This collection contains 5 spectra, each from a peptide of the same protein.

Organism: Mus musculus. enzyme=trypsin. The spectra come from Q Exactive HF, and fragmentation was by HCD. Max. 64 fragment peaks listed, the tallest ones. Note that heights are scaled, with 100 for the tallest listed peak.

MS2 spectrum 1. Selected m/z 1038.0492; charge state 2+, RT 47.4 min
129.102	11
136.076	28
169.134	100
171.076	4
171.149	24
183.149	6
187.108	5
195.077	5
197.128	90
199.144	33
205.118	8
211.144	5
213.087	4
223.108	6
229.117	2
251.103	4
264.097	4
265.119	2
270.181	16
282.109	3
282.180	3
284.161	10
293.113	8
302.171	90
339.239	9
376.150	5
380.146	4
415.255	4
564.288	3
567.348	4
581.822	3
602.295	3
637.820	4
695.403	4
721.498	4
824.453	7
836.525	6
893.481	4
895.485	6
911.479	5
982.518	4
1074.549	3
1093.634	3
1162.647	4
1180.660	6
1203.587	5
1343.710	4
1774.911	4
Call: VVAPLKLDQESYETSIPVS
How sure: near certain, 99%
Alternative assignments: none close
Assignments: 136.076 is imm Y, 169.134 is internal-PV-CO, 171.149 is a2, 183.149 is internal-PL-CO, 187.108 is y2-H2O, 197.128 is internal-PV, 199.144 is b2, 205.118 is y2, 211.144 is internal-PL, 223.108 is internal-SY-CO, 229.117 is internal-LD, 251.103 is internal-SY, 265.119 is internal-YE-CO, 270.181 is b3, 282.180 is internal-APL, 284.161 is y3-H2O, 293.113 is internal-YE, 302.171 is y3, 339.239 is internal-PLK, 380.146 is internal-ESY, 415.255 is y4, 567.348 is internal-PLKLD, 581.822 is b11-H2O²⁺, 721.498 is b7, 836.525 is b8, 1093.634 is b10, 1162.647 is b11-H2O, 1180.660 is b11, 1343.710 is b12

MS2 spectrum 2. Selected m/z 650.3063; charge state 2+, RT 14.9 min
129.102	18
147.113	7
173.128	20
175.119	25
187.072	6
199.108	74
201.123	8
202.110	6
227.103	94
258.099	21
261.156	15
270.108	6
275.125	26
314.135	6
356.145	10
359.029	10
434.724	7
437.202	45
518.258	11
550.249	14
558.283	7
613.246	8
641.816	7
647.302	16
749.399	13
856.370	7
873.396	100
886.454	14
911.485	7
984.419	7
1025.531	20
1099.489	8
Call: LSPEPEEGAENK
How sure: near certain, 99%
Alternative assignments: none close
Assignments: 129.102 is y1-H2O, 147.113 is y1, 173.128 is a2, 187.072 is internal-EG, 199.108 is internal-PE-CO, 201.123 is b2, 227.103 is internal-PE, 261.156 is y2, 314.135 is internal-SPE, 356.145 is internal-EPE, 437.202 is y8²⁺, 518.258 is y5, 550.249 is y10²⁺, 613.246 is internal-PEEGAE, 647.302 is y6, 856.370 is y8-NH3, 873.396 is y8, 984.419 is y9-H2O, 1099.489 is y10

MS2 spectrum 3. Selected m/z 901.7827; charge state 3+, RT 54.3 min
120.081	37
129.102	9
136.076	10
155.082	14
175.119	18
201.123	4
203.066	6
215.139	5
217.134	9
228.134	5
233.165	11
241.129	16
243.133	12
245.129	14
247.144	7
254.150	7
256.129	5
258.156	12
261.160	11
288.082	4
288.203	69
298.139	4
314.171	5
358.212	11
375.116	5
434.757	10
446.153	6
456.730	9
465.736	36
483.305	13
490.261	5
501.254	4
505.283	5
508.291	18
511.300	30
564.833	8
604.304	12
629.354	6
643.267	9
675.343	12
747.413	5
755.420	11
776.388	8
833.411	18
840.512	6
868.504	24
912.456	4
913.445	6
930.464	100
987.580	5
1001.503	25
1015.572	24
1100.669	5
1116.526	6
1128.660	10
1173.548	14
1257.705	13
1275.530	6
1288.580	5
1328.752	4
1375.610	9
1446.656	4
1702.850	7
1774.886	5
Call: TRPGVPFLFLEASDGDAPGTANSDLR
How sure: near certain, 99%
Alternative assignments: none close
Assignments: 120.081 is imm F, 155.082 is internal-PG, 175.119 is y1, 203.066 is internal-SD, 215.139 is internal-LE-CO, 217.134 is internal-PF-CO, 233.165 is internal-FL-CO, 241.129 is b2-NH3, 243.133 is internal-LE, 245.129 is internal-PF, 254.150 is internal-PGV, 256.129 is internal-PGT, 258.156 is b2, 261.160 is internal-FL, 288.082 is internal-DGD, 288.203 is y2, 314.171 is internal-LEA, 358.212 is internal-PFL, 375.116 is internal-SDGD, 434.757 is b8²⁺, 456.730 is y9-H2O²⁺, 465.736 is y9²⁺, 483.305 is a5, 490.261 is y4, 501.254 is y10²⁺, 505.283 is internal-PFLF, 508.291 is b9²⁺, 511.300 is b5, 564.833 is b10²⁺, 604.304 is y5, 629.354 is b11²⁺, 675.343 is y6, 747.413 is internal-PFLFLE, 755.420 is b7, 776.388 is y7, 833.411 is y8, 840.512 is a8, 868.504 is b8, 912.456 is y9-H2O, 913.445 is y9-NH3, 930.464 is y9, 987.580 is a9, 1001.503 is y10, 1015.572 is b9, 1100.669 is a10, 1116.526 is y11, 1128.660 is b10, 1173.548 is y12, 1257.705 is b11, 1288.580 is y13, 1375.610 is y14, 1446.656 is y15, 1702.850 is b16

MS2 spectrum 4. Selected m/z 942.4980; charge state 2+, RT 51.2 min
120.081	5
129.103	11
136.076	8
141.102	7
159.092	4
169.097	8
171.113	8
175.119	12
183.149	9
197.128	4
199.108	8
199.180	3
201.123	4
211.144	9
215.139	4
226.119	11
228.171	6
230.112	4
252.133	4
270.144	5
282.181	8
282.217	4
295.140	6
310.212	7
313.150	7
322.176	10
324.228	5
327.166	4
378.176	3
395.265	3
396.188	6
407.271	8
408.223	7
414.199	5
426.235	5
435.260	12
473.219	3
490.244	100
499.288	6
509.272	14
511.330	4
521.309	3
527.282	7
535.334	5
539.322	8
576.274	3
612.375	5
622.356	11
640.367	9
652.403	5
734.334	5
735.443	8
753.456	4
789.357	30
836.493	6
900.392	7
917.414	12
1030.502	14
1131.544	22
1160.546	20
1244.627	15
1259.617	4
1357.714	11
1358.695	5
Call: TPAGSLLLTIQPSDPMSR
How sure: near certain, 99%
Alternative assignments: none close
Assignments: 141.102 is internal-PA-CO, 169.097 is internal-PA, 171.113 is a2, 175.119 is y1, 197.128 is internal-LT-H2O, 199.108 is b2, 201.123 is internal-SL, 215.139 is internal-LT, 226.119 is internal-QP, 252.133 is b3-H2O, 270.144 is b3, 295.140 is internal-QPS-H2O, 313.150 is internal-QPS, 327.166 is b4, 396.188 is b5-H2O, 414.199 is b5, 426.235 is internal-IQPS, 473.219 is y4-NH3, 490.244 is y4, 499.288 is a6, 509.272 is b6-H2O, 527.282 is b6, 539.322 is internal-PAGSLL, 612.375 is a7, 622.356 is b7-H2O, 640.367 is b7, 735.443 is b8-H2O, 753.456 is b8, 789.357 is y7, 836.493 is b9-H2O, 900.392 is y8-NH3, 917.414 is y8, 1030.502 is y9, 1131.544 is y10, 1244.627 is y11, 1357.714 is y12

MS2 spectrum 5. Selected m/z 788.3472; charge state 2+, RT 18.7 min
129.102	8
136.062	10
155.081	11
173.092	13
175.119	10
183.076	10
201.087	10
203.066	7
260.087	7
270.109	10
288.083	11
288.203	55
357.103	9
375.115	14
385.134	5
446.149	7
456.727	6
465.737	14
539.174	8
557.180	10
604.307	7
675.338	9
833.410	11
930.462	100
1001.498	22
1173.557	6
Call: EASDGDAPGTANSDLR
How sure: near certain, 99%
Alternative assignments: none close
Assignments: 155.081 is internal-PG, 173.092 is a2, 175.119 is y1, 183.076 is b2-H2O, 201.087 is b2, 203.066 is internal-SD, 260.087 is internal-SDG, 270.109 is b3-H2O, 288.083 is internal-DGD, 288.203 is y2, 375.115 is internal-SDGD, 385.134 is b4-H2O, 456.727 is y9-H2O²⁺, 465.737 is y9²⁺, 557.180 is b6-H2O, 604.307 is y5, 675.338 is y6, 833.410 is y8, 930.462 is y9, 1001.498 is y10, 1173.557 is y12

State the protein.
Cadherin-16 (Cdh16, O88338).

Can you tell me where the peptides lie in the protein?
TRPGVPFLFLEASDGDAPGTANSDLR (141-166), EASDGDAPGTANSDLR (151-166), LSPEPEEGAENK (380-391), VVAPLKLDQESYETSIPVS (560-578), TPAGSLLLTIQPSDPMSR (579-596).

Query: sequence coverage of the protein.
The protein has 830 residues and they cover 75 of them (9%).